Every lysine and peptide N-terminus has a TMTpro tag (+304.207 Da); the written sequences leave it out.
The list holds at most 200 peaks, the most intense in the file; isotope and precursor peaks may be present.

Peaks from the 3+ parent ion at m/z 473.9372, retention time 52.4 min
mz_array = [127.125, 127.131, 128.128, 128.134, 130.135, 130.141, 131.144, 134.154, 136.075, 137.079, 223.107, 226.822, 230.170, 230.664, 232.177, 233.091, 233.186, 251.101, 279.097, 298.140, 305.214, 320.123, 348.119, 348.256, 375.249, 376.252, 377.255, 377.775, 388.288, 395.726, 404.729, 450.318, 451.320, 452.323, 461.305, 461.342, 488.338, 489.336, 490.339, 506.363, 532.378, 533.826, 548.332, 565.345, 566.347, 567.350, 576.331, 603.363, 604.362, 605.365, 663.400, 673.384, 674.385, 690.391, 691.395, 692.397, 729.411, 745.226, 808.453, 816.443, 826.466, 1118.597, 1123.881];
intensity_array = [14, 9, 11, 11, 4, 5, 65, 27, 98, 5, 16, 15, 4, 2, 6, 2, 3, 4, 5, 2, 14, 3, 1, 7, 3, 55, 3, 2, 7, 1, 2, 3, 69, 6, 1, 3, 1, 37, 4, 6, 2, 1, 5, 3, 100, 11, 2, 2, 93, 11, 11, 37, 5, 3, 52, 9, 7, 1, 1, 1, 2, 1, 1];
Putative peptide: ALDSYDK
Estimated confidence: very strong, 98%
Modifications: only the fixed ones; Error: -0.3 ppm; Share of listed intensity explained: 91%; Bonds covered: 6 of 6; Measured neutral mass: 1418.790 Da; Residues the ladder does not order: none
Peak identities: 127.125 reporter ion | 127.131 reporter ion | 128.128 reporter ion | 128.134 reporter ion | 130.135 reporter ion | 130.141 reporter ion | 131.144 reporter ion | 134.154 reporter ion | 136.075 imm(Y) | 137.079 imm(Y) 13C | 223.107 int SY-CO | 233.091 int SY-H2O | 251.101 int SY | 279.097 int YD | 305.214 tag ion | 348.256 a1+ | 376.252 b1+ | 377.255 b1+ 13C | 451.320 y1+ | 452.323 y1+ 13C | 461.342 a2+ | 489.336 b2+ | 490.339 b2+ 13C | 548.332 y2-H2O+ | 566.347 y2+ | 567.350 y2+ 13C | 604.362 b3+ | 605.365 b3+ 13C | 663.400 a4+ | 673.384 b4-H2O+ | 674.385 b4-H2O+ 13C | 691.395 b4+ | 692.397 b4+ 13C | 729.411 y3+ | 816.443 y4+

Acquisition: The digestion used trypsin. MS instrument: Orbitrap Fusion Lumos.